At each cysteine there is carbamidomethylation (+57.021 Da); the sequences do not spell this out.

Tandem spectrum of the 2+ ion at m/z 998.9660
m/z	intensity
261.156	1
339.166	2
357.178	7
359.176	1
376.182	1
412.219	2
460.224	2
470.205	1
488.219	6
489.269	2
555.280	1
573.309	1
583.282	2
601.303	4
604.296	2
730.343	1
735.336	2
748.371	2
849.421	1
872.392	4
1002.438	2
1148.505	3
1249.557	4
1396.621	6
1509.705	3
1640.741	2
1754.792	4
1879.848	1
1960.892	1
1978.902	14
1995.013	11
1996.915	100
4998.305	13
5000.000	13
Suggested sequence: ELNMIFTFEHMDLDGGK - very strong, 99%
Mods: none; Bonds covered: 12 of 16; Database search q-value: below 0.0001; Measured neutral mass: 1995.917 Da
Assigned peaks:
261.156,y3
376.182,y4
489.269,y5
604.296,y6
735.336,y7
872.392,y8
1148.505,y10
1249.557,y11
1396.621,y12
1509.705,y13
1640.741,y14
1754.792,y15
357.178,b3
488.219,b4
601.303,b5
748.371,b6
849.421,b7
339.166,b3-18
470.205,b4-18
460.224,a4
573.309,a5
1996.915,precursor
359.176,LNM internal

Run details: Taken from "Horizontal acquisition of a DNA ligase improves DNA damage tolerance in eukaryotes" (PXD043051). Sample source (organism): Adineta vaga. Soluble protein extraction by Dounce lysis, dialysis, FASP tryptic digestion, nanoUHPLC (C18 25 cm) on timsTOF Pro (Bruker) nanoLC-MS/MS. Recorded for this sample: material: whole animal soluble protein extract. Digest: trypsin. MS used: timsTOF Pro.